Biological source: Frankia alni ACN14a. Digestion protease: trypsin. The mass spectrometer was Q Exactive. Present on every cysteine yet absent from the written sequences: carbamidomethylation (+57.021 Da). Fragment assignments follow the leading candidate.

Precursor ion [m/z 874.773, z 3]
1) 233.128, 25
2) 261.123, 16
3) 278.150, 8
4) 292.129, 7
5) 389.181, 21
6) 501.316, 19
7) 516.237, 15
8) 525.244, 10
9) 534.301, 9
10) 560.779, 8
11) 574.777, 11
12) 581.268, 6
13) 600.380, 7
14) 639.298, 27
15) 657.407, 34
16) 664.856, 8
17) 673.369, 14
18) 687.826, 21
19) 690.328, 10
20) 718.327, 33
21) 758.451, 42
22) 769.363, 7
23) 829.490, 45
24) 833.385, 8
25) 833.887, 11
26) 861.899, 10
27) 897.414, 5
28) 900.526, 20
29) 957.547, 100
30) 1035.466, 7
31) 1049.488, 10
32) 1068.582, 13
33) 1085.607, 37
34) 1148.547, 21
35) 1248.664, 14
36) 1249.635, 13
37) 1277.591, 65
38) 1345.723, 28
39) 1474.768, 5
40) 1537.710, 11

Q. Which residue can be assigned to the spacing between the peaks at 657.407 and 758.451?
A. Taking the difference yields 101.044, in agreement with threonine (T), residue mass 101.048.

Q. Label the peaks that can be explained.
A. 233.13 (int PY-CO); 261.12 (int PY); 292.13 (int YQ); 389.18 (int PYQ); 501.32 (y5); 516.24 (b9-H2O 2+); 525.24 (b9 2+); 534.30 (y12-H2O 2+); 574.78 (b10 2+); 581.27 (b5); 600.38 (y6); 639.30 (b11 2+); 657.41 (y7); 664.86 (y14-NH3 2+); 673.37 (y14 2+); 687.83 (b12 2+); 690.33 (a6); 718.33 (b6); 758.45 (y8); 769.36 (b13 2+); 829.49 (y9); 833.39 (b14 2+); 833.89 (b14 2+ isotope); 861.90 (b15 2+); 897.41 (b16 2+); 900.53 (y10); 957.55 (y11); 1049.49 (b9); 1068.58 (y12-NH3); 1085.61 (y12); 1148.55 (b10); 1248.66 (y13); 1277.59 (b11); 1345.72 (y14); 1474.77 (y15); 1537.71 (b13)

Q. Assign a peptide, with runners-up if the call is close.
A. IESHNHPSFVEPYQGAATGVGGIVR, 0.99